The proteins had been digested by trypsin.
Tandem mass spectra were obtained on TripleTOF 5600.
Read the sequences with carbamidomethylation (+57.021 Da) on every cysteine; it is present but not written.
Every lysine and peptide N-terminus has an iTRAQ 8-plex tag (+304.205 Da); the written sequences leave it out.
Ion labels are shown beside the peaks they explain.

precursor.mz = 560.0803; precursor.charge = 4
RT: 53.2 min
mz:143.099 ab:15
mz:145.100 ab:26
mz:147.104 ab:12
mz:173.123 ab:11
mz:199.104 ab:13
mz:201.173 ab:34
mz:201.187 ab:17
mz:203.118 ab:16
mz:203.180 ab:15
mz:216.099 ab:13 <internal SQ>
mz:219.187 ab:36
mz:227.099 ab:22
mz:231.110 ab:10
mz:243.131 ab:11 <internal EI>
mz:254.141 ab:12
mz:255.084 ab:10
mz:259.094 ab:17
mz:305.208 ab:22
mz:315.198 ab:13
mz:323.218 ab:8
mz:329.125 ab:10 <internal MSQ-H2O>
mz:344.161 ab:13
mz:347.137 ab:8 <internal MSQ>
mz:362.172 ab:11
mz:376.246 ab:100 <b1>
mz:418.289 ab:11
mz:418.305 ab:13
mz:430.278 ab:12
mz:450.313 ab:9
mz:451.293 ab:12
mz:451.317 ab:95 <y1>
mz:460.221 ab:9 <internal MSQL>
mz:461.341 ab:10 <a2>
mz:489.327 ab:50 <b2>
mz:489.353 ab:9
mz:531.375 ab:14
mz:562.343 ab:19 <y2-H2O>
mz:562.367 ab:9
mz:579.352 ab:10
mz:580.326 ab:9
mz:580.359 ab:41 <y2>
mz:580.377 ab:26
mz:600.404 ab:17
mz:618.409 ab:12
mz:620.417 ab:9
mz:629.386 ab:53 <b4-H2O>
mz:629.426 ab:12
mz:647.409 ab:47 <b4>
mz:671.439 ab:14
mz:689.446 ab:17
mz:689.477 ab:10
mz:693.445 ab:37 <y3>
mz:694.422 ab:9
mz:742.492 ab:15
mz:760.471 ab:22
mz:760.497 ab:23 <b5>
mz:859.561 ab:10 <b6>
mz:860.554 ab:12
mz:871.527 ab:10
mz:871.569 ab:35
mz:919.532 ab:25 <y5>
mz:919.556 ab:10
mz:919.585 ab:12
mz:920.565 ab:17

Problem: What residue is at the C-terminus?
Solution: Residue: lysine (K).

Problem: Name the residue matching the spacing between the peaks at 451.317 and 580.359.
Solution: Observed difference: 129.042. Matching residue: glutamate (E). Residue mass: 129.043.

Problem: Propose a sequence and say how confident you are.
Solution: AIASIVMSQLPEIEK
How sure: 99%
Lower-ranked matches: none close

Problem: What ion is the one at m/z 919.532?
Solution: m/z 919.532, ion y5, the last 5 residues (PEIEK), charge 1+.

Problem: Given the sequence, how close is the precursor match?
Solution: Theoretical m/z = 560.0813, thus error = -1.8 ppm.

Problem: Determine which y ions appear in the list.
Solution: y1, y2, y3 and y5.